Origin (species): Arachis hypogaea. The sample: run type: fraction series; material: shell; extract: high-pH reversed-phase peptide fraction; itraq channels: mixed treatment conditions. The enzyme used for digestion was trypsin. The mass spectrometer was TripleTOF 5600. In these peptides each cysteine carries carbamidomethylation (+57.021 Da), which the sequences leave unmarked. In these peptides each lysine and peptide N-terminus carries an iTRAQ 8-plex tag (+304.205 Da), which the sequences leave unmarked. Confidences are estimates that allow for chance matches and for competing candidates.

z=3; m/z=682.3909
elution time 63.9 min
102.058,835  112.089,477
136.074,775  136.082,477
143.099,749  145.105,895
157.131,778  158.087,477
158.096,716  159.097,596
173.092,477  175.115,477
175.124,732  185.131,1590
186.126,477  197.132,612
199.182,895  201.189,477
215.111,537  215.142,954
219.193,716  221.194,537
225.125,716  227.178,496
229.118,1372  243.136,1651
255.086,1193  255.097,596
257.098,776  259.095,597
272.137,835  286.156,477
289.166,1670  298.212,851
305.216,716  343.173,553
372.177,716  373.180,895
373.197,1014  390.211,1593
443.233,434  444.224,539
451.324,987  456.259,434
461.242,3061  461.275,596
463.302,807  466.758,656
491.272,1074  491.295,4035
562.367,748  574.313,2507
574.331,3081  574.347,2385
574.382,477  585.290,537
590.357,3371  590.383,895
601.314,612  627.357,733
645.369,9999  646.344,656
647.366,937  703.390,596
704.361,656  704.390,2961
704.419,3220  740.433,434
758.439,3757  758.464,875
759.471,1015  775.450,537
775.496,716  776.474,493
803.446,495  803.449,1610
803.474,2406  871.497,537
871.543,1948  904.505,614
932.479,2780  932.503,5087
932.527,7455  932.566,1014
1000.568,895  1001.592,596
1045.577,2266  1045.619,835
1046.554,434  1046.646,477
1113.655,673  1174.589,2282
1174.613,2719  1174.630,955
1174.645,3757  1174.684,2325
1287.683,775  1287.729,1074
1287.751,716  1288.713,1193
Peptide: WVGGVELELIAIATGGR 99%
Monoisotopic mass: 2044.1624 Da
Intensity explained: 47%
Backbone bonds with an ion: 13 of 16
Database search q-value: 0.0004
Stretches of unproven order: G15-R17
Explained peaks: 645.369: y7 | 932.503: b6 | 491.295: b1 | 1174.645: b8 | 590.357: b2 | 574.331: y6 | 461.242: y5 | 704.390: b4 | 803.474: b5 | 871.543: y9 | 289.166: y3 | 243.136: internal EL | 390.211: y4 | 229.118: internal VE | 1287.729: b9 | 215.142: internal EL-CO | 199.182: internal LI-CO | 373.180: y4-NH3 | 1000.568: y10 | 758.464: y8 | 298.212: internal LIA | 272.137: y3-NH3 | 1045.619: b7 | 463.302: a1 | 562.367: a2 | 627.357: y7-H2O | 225.125: internal EL-H2O | 305.216: intact tag | 372.177: internal ELE | 1113.655: y11 | 444.224: y5-NH3 | 215.111: y2-NH3 | 227.178: internal LI | 173.092: internal AT | 443.233: y5-H2O | 740.433: y8-H2O